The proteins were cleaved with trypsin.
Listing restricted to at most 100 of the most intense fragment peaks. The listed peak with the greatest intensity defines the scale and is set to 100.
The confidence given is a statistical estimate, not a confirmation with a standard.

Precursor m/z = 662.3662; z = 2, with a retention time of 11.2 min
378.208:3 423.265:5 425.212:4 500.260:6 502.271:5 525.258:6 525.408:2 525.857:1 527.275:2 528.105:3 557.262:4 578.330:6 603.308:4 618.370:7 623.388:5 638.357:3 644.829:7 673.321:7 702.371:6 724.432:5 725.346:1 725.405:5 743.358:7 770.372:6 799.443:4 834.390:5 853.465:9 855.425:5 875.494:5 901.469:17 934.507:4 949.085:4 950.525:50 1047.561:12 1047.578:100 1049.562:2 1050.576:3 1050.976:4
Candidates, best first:
* YLPPETVTYLK: confident
Mods: none
Intensity explained: 58%
Bond coverage: 6 of 10
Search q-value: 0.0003
Neutral mass: 1322.718 Da
Residues whose order the peaks leave open: Y1-L2, V7-T8, Y9-K11
Identified fragments: y3 = 423.265, y5 = 623.388, y6 = 724.432, y7 = 853.465, y8 = 950.525, y9 = 1047.578, b8 = 901.469, TYL internal = 378.208